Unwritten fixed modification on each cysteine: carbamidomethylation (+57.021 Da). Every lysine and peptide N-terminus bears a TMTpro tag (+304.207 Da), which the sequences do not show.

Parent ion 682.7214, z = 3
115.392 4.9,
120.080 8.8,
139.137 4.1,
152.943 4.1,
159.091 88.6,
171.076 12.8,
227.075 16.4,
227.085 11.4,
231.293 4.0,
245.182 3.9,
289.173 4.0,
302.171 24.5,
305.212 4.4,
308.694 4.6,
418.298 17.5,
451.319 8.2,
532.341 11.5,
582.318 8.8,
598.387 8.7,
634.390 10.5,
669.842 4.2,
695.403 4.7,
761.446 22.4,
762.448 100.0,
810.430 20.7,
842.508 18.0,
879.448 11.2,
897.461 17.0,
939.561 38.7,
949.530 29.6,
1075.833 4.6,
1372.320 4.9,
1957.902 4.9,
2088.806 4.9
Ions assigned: 120.080 imm. F, 305.212 whole tag, 451.319 y1, 582.318 b2, 598.387 y2, 695.403 b3, 810.430 b4, 842.508 y4, 879.448 b5-H2O, 897.461 b5, 939.561 y5
Best candidate: NYLDSLPPPFFK
Estimated probability: 0.99
Error: -2.9 ppm; Matched intensity: 27%; Cleavages seen: 8 of 11; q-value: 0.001; Order not fixed by the main ion series: N1-Y2, L6-P7, P9-F10

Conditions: The protease here was trypsin. Instrument = Orbitrap Exploris 480. Processing: isotope clusters collapsed and converted to charge 1; other peaks left as measured.